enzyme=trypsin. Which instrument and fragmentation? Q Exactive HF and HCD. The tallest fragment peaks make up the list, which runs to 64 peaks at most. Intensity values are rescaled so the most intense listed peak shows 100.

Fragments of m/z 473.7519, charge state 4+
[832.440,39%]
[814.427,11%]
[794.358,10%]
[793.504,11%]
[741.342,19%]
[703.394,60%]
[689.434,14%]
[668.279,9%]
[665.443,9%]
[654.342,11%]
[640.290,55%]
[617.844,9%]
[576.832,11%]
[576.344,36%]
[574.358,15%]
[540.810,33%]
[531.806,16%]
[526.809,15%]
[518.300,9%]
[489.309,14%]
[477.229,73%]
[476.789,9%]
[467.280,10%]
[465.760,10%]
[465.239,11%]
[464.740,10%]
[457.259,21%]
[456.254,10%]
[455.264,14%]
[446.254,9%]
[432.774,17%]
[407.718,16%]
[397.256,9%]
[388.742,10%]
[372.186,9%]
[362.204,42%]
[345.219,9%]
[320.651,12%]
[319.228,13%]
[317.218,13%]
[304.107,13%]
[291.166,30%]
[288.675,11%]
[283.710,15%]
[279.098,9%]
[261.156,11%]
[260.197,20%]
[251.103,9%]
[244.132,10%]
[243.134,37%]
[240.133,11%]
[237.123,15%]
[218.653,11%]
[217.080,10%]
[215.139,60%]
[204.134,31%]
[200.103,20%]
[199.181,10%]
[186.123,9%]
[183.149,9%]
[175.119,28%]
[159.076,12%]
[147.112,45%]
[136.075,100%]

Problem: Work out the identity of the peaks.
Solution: 147.11 y1, 204.13 y2, 291.17 y3, 362.20 y4, 477.23 y5, 640.29 y6, 320.65 y6^2+, 741.34 y7, 665.44 b6, 793.50 b7, 397.26 b7^2+, 432.77 b8^2+, 540.81 b10^2+, 186.12 y2-18, 794.36 y8-18, 388.74 b7-17^2+, 467.28 b9-18^2+, 531.81 b10-18^2+, 617.84 b12-18^2+, 159.08 int(AS), 200.10 int(AQ), 217.08 int(SE), 251.10 int(YD-28), 279.10 int(YD), 136.08 Imm-Y

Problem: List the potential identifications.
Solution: KRVPLAQASEATYDASGK (firm)

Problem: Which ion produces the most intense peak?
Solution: At m/z 136.075: Imm-Y, corresponding to the immonium ion of tyrosine.

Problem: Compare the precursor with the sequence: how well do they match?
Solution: We calculate m/z 473.7523, so the error is -0.8 ppm.

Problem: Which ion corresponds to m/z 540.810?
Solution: m/z: 540.810 | Ion: b10^2+ | Description: the first 10 residues (KRVPLAQASE), charge 2+